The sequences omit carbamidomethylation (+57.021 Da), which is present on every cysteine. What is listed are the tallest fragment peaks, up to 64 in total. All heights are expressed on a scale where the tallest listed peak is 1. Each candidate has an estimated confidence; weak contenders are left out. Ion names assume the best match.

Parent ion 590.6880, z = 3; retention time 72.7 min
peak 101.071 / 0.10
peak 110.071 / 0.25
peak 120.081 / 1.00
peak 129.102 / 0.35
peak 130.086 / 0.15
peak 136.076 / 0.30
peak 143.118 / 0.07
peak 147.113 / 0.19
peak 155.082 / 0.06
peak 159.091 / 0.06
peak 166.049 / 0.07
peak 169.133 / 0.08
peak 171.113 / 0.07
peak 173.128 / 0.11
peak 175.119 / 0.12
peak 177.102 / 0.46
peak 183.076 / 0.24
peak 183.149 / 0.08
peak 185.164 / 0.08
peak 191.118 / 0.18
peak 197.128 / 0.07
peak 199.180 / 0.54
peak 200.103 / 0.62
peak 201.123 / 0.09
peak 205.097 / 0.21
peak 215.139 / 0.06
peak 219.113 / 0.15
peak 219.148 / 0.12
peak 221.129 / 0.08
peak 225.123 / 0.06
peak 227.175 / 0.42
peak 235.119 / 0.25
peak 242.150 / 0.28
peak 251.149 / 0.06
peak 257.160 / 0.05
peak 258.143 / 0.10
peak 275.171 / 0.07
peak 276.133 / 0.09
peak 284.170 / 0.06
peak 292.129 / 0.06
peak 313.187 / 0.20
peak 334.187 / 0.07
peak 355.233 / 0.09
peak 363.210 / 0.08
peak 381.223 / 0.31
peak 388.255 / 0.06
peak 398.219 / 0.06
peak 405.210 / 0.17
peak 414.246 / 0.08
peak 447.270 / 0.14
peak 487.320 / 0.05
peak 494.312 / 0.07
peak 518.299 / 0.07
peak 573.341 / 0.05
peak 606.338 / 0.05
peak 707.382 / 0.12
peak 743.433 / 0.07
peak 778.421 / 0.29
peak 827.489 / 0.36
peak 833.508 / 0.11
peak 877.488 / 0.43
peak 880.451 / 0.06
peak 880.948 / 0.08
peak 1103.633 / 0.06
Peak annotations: 200.103 b2, 827.489 y7, 129.102 y1-H2O, 381.223 y3, 136.076 imm(Y), 110.071 imm(H), 183.076 b2-NH3, 313.187 b3, 147.113 y1, 191.118 y3²⁺, 405.210 LQY internal, 130.086 y1-NH3, 447.270 IPHV internal, 101.071 imm(Q), 355.233 QLI internal, 414.246 y7²⁺, 334.187 PHV internal, 494.312 y4, 518.299 ILQY internal, 1103.633 y9, 284.170 y2
Rank 1: AQLILQYIPHVIPHK (confidence 0.99)
Mods: none
Chemical formula: C85H136N22O19
Calculated mass: 1769.0352 Da
Share of listed intensity explained: 38%
Bonds covered: 8 of 14
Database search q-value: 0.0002
Precursor neutral mass: 1769.042 Da

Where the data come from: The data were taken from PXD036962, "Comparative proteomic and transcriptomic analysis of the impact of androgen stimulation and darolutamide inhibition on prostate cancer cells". The analysed material came from Homo sapiens. Sample conditions: strain: VCaP; material: prostate cancer cell line. Enzyme used for proteolysis: trypsin. Which instrument and fragmentation? Q Exactive Plus and HCD.